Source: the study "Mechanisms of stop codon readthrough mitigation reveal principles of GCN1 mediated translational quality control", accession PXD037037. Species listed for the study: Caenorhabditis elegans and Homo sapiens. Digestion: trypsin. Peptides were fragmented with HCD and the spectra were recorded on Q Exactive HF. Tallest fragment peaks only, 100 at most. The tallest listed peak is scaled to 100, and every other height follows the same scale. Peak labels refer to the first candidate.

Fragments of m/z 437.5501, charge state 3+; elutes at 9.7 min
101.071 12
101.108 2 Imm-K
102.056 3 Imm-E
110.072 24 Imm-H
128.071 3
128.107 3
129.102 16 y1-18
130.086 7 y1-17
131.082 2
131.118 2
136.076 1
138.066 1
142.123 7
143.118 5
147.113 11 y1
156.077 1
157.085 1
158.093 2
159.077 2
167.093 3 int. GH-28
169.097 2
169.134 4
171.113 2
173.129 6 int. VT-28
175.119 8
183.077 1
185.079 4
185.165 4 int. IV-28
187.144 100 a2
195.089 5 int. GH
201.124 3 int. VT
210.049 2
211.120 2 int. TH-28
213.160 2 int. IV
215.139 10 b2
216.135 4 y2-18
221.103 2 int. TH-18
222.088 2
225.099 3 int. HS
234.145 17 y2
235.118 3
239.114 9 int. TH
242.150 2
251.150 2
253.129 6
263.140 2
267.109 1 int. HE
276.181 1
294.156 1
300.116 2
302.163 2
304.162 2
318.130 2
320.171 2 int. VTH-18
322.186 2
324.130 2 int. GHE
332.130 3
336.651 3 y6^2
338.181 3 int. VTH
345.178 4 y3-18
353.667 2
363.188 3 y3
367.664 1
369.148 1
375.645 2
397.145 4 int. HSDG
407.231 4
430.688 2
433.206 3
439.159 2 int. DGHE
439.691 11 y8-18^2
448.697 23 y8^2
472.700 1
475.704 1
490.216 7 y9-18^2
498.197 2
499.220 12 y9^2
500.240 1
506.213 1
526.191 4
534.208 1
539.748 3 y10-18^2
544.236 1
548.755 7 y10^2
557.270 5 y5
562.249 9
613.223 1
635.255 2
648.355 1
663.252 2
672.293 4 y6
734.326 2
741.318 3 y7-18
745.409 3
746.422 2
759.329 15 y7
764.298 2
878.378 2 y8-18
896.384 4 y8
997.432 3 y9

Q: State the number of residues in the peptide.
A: 12 residues in total.

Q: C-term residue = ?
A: It is lysine (K).

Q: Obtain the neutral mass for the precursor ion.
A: (m/z − 1.00728) × 3 = 1309.628 Da.

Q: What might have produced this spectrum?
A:
* TIVTHSDGHESK [firm]

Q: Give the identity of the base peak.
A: The annotation at m/z 187.144 is a2, which stands for the first 2 residues (TI), charge 1+, minus CO.

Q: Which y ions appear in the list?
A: y1, y2, y3, y5, y6, y7, y8, y9 and y10.